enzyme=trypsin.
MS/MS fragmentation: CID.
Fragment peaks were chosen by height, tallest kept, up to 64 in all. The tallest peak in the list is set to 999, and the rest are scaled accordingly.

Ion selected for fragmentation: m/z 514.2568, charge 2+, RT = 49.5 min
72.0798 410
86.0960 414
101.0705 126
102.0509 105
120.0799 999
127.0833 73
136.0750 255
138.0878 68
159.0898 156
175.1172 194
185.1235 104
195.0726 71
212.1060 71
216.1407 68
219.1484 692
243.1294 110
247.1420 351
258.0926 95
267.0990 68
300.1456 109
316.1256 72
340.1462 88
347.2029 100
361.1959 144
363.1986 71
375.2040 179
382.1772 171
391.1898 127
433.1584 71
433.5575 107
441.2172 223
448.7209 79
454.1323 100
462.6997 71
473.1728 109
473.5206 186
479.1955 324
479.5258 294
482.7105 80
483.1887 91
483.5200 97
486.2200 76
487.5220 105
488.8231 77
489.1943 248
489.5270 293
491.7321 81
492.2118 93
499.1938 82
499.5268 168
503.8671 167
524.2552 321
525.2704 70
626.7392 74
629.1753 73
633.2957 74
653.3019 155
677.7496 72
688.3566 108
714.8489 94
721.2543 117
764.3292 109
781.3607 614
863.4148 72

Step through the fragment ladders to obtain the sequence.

For precursor m/z 514.2568 and charge 2+: neutral mass 1026.499 Da.

y series read C-terminus first; origin at water plus a proton (19.018):
y1 175.1172: +156.0994 = R
y2 361.1959: +186.0787 = W
y3 524.2552: +163.0593 = Y
y4 653.3019: +129.0467 = E
y5 781.3607: +128.0588 = Q
What is left from the last y ion to MH+: 246.15 = a mass that would fit F + V

b ladder from the N-terminus, baseline proton = 1.007:
b2 247.1420: +246.1347 = a mass that would fit F + V
b3 375.2040: +128.0620 = Q

Reading, N- to C-terminus: [246.1347 Da]QEYWR (unresolved stretches are given as masses).

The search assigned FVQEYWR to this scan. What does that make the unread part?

FV accounts for the 246.1347 gap (calc. 246.137).
Total: 1026.492 Da calculated, 1026.499 Da from the precursor.

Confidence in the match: confident, 99%
Peak identities:
72.0798  imm. V
101.0705  imm. Q
120.0799  imm. F
136.0750  imm. Y
159.0898  imm. W
175.1172  y1
219.1484  a2
247.1420  b2
347.2029  a3
361.1959  y2
375.2040  b3
382.1772  y5-H2O^2
391.1898  y5^2
524.2552  y3
653.3019  y4
764.3292  y5-NH3
781.3607  y5
863.4148  y6-NH3